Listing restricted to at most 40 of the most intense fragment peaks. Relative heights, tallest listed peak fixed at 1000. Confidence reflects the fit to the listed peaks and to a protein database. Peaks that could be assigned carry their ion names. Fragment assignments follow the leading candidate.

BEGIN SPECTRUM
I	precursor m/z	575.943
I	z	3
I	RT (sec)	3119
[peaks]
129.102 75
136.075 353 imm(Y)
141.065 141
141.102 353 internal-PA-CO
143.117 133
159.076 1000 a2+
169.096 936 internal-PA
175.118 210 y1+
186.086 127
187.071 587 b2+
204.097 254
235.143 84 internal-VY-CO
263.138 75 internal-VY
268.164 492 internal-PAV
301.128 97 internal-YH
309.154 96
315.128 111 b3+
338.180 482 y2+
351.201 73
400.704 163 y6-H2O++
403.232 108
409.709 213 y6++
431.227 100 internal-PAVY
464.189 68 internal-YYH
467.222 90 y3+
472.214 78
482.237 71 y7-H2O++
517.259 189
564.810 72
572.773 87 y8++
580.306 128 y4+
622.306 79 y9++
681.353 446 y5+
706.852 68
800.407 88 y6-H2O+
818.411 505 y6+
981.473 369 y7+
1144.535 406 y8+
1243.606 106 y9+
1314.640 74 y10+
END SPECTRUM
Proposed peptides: {"DAQPAVYYHTIEYR": 0.99}
Chemical formula: C79H112N20O24 | Calculated monoisotopic mass: 1724.8158 Da | Share of listed intensity explained: 85% | Backbone bonds with an ion: 12 of 13 | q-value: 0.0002 | From protein: DUF1015 domain-containing protein (NITMOv2_3738, A0A0K2GH05) | Residues: 85-98 | Species: Nitrospira moscoviensis

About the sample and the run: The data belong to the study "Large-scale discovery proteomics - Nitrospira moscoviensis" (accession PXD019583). Taxon: Nitrospira moscoviensis. Recorded for this sample: run type: fraction series; strain: M-1; genome: NZ_CP011801.1; material: cells; medium: NOB mineral salts medium with nitrite; setting: membrane bioreactor, steady state; extract: soluble protein fraction, high pH reversed-phase fractionated; fraction: high pH fraction 3. The sample was digested using trypsin. Acquisition was done on Q Exactive.